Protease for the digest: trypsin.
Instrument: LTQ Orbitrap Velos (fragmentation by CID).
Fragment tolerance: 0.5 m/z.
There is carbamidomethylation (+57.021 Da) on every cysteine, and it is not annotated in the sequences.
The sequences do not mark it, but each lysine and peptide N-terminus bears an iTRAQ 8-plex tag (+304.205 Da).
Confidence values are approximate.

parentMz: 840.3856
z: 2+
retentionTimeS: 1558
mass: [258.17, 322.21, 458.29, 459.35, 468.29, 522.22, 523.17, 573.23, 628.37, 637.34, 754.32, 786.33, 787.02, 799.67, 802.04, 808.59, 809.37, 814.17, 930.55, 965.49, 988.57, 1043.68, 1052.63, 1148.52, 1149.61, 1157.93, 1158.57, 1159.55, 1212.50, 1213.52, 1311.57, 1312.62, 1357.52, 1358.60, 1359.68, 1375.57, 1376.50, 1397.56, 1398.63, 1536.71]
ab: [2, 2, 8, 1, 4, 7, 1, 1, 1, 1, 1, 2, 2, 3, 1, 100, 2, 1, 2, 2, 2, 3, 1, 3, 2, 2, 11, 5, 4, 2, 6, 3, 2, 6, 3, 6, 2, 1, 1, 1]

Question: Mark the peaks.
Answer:
| m/z | ion |
|---|---|
| 1158.57 | b7 |
| 522.22 | y4 |
| 1358.60 | b9 |
| 1159.55 | b7 isotope |
| 468.29 | b1 |
| 1359.68 | b9 isotope |
| 1043.68 | b6 |
| 930.55 | b5 |
| 322.21 | y2 |
| 523.17 | y4 isotope |
| 628.37 | b2 |

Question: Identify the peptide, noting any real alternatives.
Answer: YCSSQIDAEM[+15.9949]R
Assignment confidence: confident, 99%
Runners-up: none in contention

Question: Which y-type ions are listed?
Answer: y2 and y4.